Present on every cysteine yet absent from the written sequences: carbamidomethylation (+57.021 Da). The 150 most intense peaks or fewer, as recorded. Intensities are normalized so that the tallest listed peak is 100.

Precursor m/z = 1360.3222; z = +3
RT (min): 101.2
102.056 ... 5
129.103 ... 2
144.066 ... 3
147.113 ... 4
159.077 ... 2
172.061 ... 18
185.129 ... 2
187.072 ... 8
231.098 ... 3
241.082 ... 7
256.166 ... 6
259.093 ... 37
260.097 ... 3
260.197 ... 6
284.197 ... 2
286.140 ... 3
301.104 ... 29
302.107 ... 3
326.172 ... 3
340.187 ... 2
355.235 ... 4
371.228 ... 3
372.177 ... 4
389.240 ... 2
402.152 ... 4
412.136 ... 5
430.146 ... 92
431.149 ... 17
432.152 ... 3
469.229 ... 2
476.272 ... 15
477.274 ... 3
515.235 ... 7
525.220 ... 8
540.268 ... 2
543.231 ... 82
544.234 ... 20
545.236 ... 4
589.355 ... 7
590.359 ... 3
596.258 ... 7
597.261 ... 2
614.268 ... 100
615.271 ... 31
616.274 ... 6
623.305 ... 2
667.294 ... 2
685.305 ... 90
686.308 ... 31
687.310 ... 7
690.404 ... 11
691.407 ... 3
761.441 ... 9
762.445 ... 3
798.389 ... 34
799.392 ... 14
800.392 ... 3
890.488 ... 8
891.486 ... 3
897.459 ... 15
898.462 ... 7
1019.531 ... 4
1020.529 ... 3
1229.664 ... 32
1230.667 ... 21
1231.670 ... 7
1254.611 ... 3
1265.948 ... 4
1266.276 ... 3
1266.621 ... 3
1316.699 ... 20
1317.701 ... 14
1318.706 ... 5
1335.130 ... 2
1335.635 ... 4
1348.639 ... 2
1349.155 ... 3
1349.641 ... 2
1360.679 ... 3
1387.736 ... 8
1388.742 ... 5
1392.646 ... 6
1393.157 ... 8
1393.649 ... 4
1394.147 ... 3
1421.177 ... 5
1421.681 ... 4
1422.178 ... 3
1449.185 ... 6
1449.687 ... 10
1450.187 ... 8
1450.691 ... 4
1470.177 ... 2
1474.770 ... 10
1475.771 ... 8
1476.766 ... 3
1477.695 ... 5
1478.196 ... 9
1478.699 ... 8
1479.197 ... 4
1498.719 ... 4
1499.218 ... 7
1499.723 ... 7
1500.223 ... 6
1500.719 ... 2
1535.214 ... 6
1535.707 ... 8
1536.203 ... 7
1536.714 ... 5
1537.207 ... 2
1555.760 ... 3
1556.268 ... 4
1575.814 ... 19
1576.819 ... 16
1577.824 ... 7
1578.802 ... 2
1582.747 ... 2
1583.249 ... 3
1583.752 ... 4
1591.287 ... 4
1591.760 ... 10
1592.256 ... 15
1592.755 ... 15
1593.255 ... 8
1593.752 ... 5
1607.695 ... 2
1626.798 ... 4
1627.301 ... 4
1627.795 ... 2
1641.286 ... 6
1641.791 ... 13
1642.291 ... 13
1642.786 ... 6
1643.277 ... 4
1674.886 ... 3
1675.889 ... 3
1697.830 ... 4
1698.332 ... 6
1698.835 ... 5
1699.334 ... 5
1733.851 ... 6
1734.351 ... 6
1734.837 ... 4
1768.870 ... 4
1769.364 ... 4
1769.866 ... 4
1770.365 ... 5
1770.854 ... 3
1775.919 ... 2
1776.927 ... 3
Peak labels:
1229.664	y11+
1230.667	y11+ isotope
1316.699	y12+
1575.814	y15+
1576.819	y15+ isotope
476.272	y4+
1317.701	y12+ isotope
690.404	y6+
1474.770	y14+
761.441	y7+
1387.736	y13+
890.488	y8+
1475.771	y14+ isotope
589.355	y5+
1577.824	y15+ 2nd isotope
1231.670	y11+ 2nd isotope
1698.332	y31++ isotope
260.197	y2+
1318.706	y12+ 2nd isotope
1699.334	y31++ 3rd isotope
1698.835	y31++ 2nd isotope
102.056	imm(E)
1388.742	y13+ isotope
1019.531	y9+
1697.830	y31++
147.113	y1+
1674.886	y16+
144.066	b1+
1020.529	y9+ isotope
371.228	y3-H2O+
477.274	y4+ isotope
1675.889	y16+ isotope
762.445	y7+ isotope
891.486	y8+ isotope
590.359	y5+ isotope
1476.766	y14+ 2nd isotope
1776.927	y17+ isotope
691.407	y6+ isotope
389.240	y3+
129.103	y1-H2O+
1775.919	y17+
Proposed sequence: (ac)-TQGVVSAFSTMMSVHRGEVPCTVTSASPLEEATLSELK, probability 90%
Modified residues: acetylation on the N-terminus
Elemental formula: C173H284N46O61S3
Monoisotopic mass: 4077.9697 Da
Precursor error: -6.1 ppm
Explained intensity: 22%
Source protein: ATP synthase peripheral stalk subunit OSCP, mitochondrial (ATP5PO, P48047)
Precursor neutral mass: 4077.945 Da

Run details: organism=Homo sapiens. Conditions of this sample: material: kidney tissue; method: LC-MS/MS, Q Exactive HF. For these spectra the fragmentation method was HCD.